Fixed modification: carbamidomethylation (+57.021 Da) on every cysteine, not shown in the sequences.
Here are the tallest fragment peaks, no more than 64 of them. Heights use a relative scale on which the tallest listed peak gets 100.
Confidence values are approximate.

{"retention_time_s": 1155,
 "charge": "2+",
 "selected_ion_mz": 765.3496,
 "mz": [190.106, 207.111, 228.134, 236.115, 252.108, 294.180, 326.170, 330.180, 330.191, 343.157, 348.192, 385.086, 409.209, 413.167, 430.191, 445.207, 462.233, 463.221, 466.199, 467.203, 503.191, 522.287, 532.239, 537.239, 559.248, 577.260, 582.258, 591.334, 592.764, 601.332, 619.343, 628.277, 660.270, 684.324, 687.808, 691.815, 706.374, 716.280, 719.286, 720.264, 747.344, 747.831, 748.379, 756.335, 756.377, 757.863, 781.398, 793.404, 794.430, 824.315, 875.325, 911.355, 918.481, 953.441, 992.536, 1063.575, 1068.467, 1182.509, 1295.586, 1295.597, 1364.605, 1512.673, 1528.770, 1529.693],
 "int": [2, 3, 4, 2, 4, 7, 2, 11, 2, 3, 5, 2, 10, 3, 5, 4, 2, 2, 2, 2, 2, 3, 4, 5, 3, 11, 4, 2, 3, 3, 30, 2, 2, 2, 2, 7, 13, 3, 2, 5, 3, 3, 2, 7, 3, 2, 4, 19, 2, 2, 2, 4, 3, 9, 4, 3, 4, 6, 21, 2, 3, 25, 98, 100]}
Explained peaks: [(207.11, "a2"), (294.18, "y2"), (326.17, "internal-PLD"), (330.18, "b3-H2O"), (343.16, "internal-LND"), (348.19, "b3"), (409.21, "y3"), (430.19, "internal-SLND"), (445.21, "b4-NH3"), (462.23, "b4"), (503.19, "internal-LNDC"), (522.29, "y4"), (559.25, "b5-H2O"), (577.26, "b5"), (601.33, "y5-H2O"), (619.34, "y5"), (691.82, "y12++"), (706.37, "y6"), (719.29, "b6-H2O"), (720.26, "b6-NH3"), (756.34, "precursor-H2O++"), (793.40, "y7"), (824.32, "b7"), (911.36, "b8"), (953.44, "y8"), (1068.47, "y9"), (1182.51, "y10"), (1295.60, "y11"), (1364.61, "y12-H2O"), (1529.69, "precursor")]
Suggested sequence: FSLNDCSSPLDFK
Estimated confidence: 99%
Molecular formula: C67H100N16O23S
Error: -1.4 ppm
Explained intensity: 56%
Backbone bonds with an ion: 11 of 12
Taxon: Saccharomyces cerevisiae
Measured neutral mass: 1528.685 Da
Stretches of unproven order: F12-K13

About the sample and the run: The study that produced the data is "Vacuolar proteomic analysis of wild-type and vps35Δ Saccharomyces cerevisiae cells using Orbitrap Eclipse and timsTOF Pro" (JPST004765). Organism(s): Saccharomyces cerevisiae. Sample details: strain: BY4741; material: isolated vacuoles; genotype: wild type; time: stationary phase. Cleaved with trypsin.